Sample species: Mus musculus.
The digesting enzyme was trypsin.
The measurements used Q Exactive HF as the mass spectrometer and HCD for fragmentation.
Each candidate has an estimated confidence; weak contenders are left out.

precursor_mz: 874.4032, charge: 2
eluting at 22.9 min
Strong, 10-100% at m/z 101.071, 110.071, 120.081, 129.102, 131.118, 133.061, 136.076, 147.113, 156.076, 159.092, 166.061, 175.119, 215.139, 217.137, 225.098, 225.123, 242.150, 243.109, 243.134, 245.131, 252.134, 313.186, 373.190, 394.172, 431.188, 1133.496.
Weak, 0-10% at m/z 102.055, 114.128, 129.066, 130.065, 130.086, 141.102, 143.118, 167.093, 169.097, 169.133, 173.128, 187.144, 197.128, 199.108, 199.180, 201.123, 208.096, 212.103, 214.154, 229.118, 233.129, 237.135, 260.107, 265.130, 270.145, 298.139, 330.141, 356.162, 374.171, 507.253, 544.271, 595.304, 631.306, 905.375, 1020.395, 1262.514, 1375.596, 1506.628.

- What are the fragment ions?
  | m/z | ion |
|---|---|
| 243.109 | y2 +HS |
| 330.141 | y3 +S |
| 431.188 | y4 +T |
| 544.271 | y5 +L |
| 631.306 | y6 +S |
| 905.375 | y8 +NC[+57.0215] |
| 1020.395 | y9 +D |
| 1133.496 | y10 +L |
| 1262.514 | y11 +E |
| 1375.596 | y12 +L |
| 242.150 | b2 +LQ |
| 373.190 | b3 +M |
| 225.098 | y2-H2O |
| 225.123 | b2-NH3 |
| 356.162 | b3-NH3 |
| 214.154 | a2 |
| 374.171 | int. MLE |
| 101.071 | imm Q |
| 102.055 | imm E |
| 110.071 | imm H |

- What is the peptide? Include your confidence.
  LQMLELDNC[+57.0215]SLTSHS
Match confidence: very high
Close rivals: none found